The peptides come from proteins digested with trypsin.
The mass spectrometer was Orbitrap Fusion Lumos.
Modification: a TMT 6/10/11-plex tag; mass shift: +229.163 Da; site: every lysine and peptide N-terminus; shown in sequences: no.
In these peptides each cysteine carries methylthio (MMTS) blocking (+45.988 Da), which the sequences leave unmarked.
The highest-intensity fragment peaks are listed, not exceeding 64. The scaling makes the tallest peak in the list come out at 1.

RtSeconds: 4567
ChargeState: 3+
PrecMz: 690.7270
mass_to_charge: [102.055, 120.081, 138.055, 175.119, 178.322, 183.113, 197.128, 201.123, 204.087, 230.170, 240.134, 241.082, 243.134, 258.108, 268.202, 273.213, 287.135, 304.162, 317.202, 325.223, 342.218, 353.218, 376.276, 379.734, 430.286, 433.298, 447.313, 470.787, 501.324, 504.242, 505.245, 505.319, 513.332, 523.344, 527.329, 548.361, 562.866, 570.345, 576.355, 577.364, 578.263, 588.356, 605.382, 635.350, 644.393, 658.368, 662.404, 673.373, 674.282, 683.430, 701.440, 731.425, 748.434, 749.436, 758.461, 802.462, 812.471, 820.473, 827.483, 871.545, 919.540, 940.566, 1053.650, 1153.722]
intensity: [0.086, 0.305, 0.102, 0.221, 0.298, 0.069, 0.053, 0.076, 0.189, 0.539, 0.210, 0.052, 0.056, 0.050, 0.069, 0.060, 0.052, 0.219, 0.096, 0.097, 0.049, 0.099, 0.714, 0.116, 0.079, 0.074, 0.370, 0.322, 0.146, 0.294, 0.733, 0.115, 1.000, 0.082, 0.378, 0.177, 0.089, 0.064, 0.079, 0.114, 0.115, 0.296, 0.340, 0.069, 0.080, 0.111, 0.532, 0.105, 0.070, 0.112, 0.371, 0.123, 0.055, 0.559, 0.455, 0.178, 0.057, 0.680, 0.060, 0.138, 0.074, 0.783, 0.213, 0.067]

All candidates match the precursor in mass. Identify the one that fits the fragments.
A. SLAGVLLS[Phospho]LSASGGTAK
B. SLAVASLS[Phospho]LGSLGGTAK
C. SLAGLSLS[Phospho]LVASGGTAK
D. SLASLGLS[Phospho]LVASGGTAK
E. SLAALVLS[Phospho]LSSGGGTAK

Answer: D
Count the b and y ions that match: 10 for A, 11 for B, 13 for C, 15 for D and 8 for E.

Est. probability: 0.99
Fragment annotation: 183.11 is internal SL-H2O, 201.12 is internal SL, 230.17 is whole tag, 287.14 is internal GGTA, 317.20 is b1+, 376.28 is y1+, 430.29 is b2+, 447.31 is y2+, 501.32 is b3+, 548.36 is y3+, 570.35 is b4-H2O+, 588.36 is b4+, 605.38 is y4+, 644.39 is y5-H2O+, 662.40 is y5+, 683.43 is b5-H2O+, 701.44 is b5+, 731.43 is y6-H2O+, 749.44 is y6+, 758.46 is b6+, 802.46 is y7-H2O+, 820.47 is y7+, 871.55 is b7+, 919.54 is y8+, 940.57 is b8-H3PO4+, 1053.65 is b9-H3PO4+